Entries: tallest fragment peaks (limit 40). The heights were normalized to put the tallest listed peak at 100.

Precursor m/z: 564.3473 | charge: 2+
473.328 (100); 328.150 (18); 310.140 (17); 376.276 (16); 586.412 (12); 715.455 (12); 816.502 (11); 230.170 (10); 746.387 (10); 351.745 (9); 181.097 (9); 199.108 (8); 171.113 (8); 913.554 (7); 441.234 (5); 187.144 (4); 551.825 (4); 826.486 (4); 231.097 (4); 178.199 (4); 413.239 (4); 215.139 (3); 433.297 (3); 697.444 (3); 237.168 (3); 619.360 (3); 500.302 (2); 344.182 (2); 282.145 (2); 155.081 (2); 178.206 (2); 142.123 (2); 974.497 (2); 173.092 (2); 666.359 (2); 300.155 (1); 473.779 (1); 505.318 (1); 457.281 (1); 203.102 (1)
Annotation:
376.276 y1 +K(tmt)
473.328 y2 +P
586.412 y3 +L
715.455 y4 +E
816.502 y5 +T
913.554 y6 +P
457.281 y6^2
215.139 b2 +IT
413.239 b4 +PT
697.444 y4-H2O
187.144 a2
171.113 int(TP-CO)
181.097 int(TP-H2O)
199.108 int(TP)
203.102 int(TE-CO)
231.097 int(TE)
282.145 int(TPT-H2O)
300.155 int(TPT)
310.140 int(PTE-H2O)
328.150 int(PTE)
344.182 int(TEL)
441.234 int(PTEL)
230.170 whole tag
Putative IDs:
1. ITPTELPK(tmt) (confidence 99%)
PTMs: a TMT 6/10/11-plex tag on K8
Formula: C49[13C]4H91N10[15N]O15
Mass error: -0.0 ppm
Backbone bonds with an ion: 6 of 7
Source protein: Intersectin-1 (Itsn1, Q9Z0R4)
Residues: 1136-1143
Neutral mass: 1126.680 Da

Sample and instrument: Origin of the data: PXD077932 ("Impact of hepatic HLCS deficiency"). Sample from Mus musculus. Sample details: run type: fraction series; material: liver; genotype: Hlcs floxed; time: 24 h fasted; tmt mix: eGFP-injected control and iCre-injected Hlcs liver knockout; fraction: 17. The proteins had been digested by trypsin. Spectra were acquired by HCD fragmentation; the instrument was Orbitrap Fusion Lumos.